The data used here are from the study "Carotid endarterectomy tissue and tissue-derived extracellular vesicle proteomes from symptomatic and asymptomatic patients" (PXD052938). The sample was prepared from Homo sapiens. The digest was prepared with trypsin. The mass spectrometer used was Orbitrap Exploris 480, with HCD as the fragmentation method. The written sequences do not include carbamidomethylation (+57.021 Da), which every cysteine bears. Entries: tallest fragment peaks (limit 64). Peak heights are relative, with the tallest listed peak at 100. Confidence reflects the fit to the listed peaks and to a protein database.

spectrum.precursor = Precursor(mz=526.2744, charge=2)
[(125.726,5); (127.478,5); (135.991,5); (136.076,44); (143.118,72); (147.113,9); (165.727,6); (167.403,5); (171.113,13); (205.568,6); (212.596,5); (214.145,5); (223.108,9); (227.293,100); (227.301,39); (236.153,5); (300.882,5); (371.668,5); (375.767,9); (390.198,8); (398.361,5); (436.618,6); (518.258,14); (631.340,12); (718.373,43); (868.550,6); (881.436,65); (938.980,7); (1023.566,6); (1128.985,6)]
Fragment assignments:
147.113: y1 +K
390.198: y3 +NE
518.258: y4 +Q
631.340: y5 +I
718.373: y6 +S
881.436: y7 +Y
171.113: b2 +AV
143.118: a2
136.076: imm Y
Peptide call: AVYSIQNEK
Match confidence: 0.99
Mods: none
Formula: C46H74N12O16
Precursor mass error: -0.3 ppm
Share of listed intensity explained: 53%
Bonds covered: 6 of 8
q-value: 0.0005
Measured neutral mass: 1050.534 Da